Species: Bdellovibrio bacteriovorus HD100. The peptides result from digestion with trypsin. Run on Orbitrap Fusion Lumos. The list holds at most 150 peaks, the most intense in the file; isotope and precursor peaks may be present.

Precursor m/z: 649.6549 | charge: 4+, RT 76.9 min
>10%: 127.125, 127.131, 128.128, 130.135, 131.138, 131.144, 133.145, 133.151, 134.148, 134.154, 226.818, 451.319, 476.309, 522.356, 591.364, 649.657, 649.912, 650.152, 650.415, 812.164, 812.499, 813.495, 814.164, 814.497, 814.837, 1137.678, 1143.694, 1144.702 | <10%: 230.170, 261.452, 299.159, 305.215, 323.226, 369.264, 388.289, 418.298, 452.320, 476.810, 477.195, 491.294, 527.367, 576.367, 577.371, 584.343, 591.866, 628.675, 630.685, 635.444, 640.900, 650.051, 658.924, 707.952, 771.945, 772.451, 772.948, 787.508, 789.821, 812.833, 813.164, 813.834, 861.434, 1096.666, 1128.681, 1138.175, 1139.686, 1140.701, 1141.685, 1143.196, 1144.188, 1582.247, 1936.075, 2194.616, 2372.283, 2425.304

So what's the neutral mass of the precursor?
Result 2594.590 Da; calc: (m/z − 1.00728) × 4.

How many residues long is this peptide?
Residue count: 12.

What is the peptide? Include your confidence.
(+304.21)-K(+304.21)VDVMVFDAVK(+304.21)K(+304.21) (98%)

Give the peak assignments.
127.13 (reporter), 127.13 (reporter), 451.32 (y(1)), 134.15 (reporter), 128.13 (reporter), 131.14 (reporter), 649.66 (p^4), 130.14 (reporter), 134.15 (reporter), 131.14 (reporter), 133.15 (reporter), 133.15 (reporter), 476.31 (b(3)^2), 591.36 (b(5)^2), 640.90 (b(6)^2), 476.81 (b(3)^2 iso1), 591.87 (b(5)^2 iso1), 305.22 (tag ion), 527.37 (y(4)^2), 771.95 (b(8)^2), 772.45 (b(8)^2 iso1), 452.32 (y(1) iso1), 707.95 (y(7)^2), 576.37 (y(5)-NH3^2), 772.95 (b(8)^2 iso2), 369.26 (b(1)^2)

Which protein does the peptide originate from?
Oxidoreductase (Bd2890, Q6MJ93), residues 400 to 411.

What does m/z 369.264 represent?
The m/z 369.264 peak is b(1)^2, meaning the first residue (K), charge 2+.

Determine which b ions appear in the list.
b1, b3, b5, b6 and b8.